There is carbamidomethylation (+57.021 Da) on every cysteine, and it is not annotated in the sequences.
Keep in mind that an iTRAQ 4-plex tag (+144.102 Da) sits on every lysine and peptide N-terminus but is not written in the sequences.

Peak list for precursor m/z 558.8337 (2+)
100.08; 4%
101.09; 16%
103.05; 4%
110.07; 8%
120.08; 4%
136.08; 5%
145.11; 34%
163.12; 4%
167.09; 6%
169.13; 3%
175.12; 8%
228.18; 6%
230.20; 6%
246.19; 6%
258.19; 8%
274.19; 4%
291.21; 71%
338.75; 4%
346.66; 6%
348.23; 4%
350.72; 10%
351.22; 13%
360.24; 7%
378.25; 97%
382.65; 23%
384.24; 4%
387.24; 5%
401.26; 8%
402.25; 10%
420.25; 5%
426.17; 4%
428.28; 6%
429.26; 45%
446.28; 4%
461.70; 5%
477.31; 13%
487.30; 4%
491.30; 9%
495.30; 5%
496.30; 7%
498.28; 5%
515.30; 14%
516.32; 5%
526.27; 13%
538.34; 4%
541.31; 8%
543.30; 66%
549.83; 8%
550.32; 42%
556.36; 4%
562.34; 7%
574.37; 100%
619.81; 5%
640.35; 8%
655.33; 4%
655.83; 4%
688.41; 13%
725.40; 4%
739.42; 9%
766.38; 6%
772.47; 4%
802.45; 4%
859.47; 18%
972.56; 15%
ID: LGNNPVSK
Confidence: very strong
Calculated mass: 1115.6542 Da; Explained intensity: 68%; Protein match: Apolipoprotein B-100 (APOB, P04114); Position in protein: 1443-1450; Organism: Homo sapiens; Observed mass: 1115.653 Da
Fragment matches:
100.08; 4% n/a
101.09; 16% n/a
103.05; 4% n/a
110.07; 8% n/a
120.08; 4% n/a
136.08; 5% n/a
145.11; 34% tag ion
163.12; 4% n/a
167.09; 6% n/a
169.13; 3% n/a
175.12; 8% n/a
228.18; 6% n/a
230.20; 6% a_1
246.19; 6% n/a
258.19; 8% b_1
274.19; 4% y_1-NH3
291.21; 71% y_1
338.75; 4% n/a
346.66; 6% n/a
348.23; 4% n/a
350.72; 10% n/a
351.22; 13% n/a
360.24; 7% y_2-H2O
378.25; 97% y_2
382.65; 23% n/a
384.24; 4% n/a
387.24; 5% n/a
401.26; 8% a_3
402.25; 10% n/a
420.25; 5% n/a
426.17; 4% n/a
428.28; 6% n/a
429.26; 45% b_3
446.28; 4% n/a
461.70; 5% n/a
477.31; 13% y_3
487.30; 4% n/a
491.30; 9% n/a
495.30; 5% n/a
496.30; 7% n/a
498.28; 5% n/a
515.30; 14% a_4
516.32; 5% n/a
526.27; 13% b_4-NH3
538.34; 4% n/a
541.31; 8% n/a
543.30; 66% b_4
549.83; 8% precursor-H2O(2+)
550.32; 42% precursor-NH3(2+)
556.36; 4% y_4-H2O
562.34; 7% n/a
574.37; 100% y_4
619.81; 5% n/a
640.35; 8% b_5
655.33; 4% n/a
655.83; 4% n/a
688.41; 13% y_5
725.40; 4% n/a
739.42; 9% b_6
766.38; 6% n/a
772.47; 4% n/a
802.45; 4% y_6
859.47; 18% y_7
972.56; 15% n/a

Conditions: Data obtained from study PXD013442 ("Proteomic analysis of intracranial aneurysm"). This one is from Homo sapiens. Sample details: material: brain vessel tissue; groups in itraq mix: control and three intracranial aneurysm subgroups (pooled). Enzyme used for proteolysis: trypsin. Instrument: LTQ Orbitrap, HCD.